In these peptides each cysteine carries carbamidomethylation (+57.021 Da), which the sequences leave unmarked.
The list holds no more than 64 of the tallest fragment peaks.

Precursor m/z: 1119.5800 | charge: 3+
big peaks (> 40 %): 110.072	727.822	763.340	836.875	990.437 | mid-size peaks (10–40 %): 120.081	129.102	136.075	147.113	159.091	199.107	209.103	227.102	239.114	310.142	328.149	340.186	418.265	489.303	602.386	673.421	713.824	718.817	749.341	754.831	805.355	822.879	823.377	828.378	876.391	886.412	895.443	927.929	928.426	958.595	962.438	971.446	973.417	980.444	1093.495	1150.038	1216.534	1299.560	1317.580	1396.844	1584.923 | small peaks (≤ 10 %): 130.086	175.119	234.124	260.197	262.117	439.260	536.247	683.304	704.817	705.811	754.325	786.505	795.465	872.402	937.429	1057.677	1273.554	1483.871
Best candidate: NFTGRNDANPETHAFVTSPEIVTALAIAGTLK picked at isotope +1
Chance of being right: 0.90
Close rivals: none close
Mods: none
Elemental formula: C148H235N41O48
Calculated mass: 3354.7208 Da
Explained intensity: 81%
Protein's organism: Homo sapiens
Neutral mass: 3355.718 Da (M+1 peak)
Residues whose order the peaks leave open: N1-F2, T3-D7, P10-E11, P19-E20, T23-A24, G29-T30
Fragment ions:
- Imm-H, 110.072
- b14++, 763.340
- b9, 990.437
- b15++, 836.875
- b13++, 727.822
- b12, 1317.580
- b13-H2O++, 718.817
- b11, 1216.534
- PE internal, 227.102
- b7, 805.355
- b20++, 1093.495
- y14, 1396.844
- y1-H2O, 129.102
- b16++, 886.412
- y5, 489.303
- b12-H2O, 1299.560
- b17-NH3++, 928.426
- Imm-F, 120.081
- a9, 962.438
- b14-NH3++, 754.831
- y6, 602.386
- HA internal, 209.103
- y7, 673.421
- y1, 147.113
- b21++, 1150.038
- y4, 418.265
- y16, 1584.923
- y10, 958.595
- b18++, 980.444
- b17-H2O++, 927.929
- PEI internal, 340.186
- b9-NH3, 973.417
- PET internal, 328.149
- b8, 876.391
- TH internal, 239.114
- b18-H2O++, 971.446
- PE-CO internal, 199.107
- y8, 786.505
- a2, 234.124
- y1-NH3, 130.086
- y2, 260.197
- PETHA internal, 536.247
- y15, 1483.871
- b2, 262.117

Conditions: Sample species: Homo sapiens. Sample details: strain: ZR-75-1; material: cultured breast cancer cells; health: breast carcinoma cell line; method: label-free LC-MS/MS, Q Exactive. Cleavage enzyme: trypsin. Method used for fragmentation: HCD.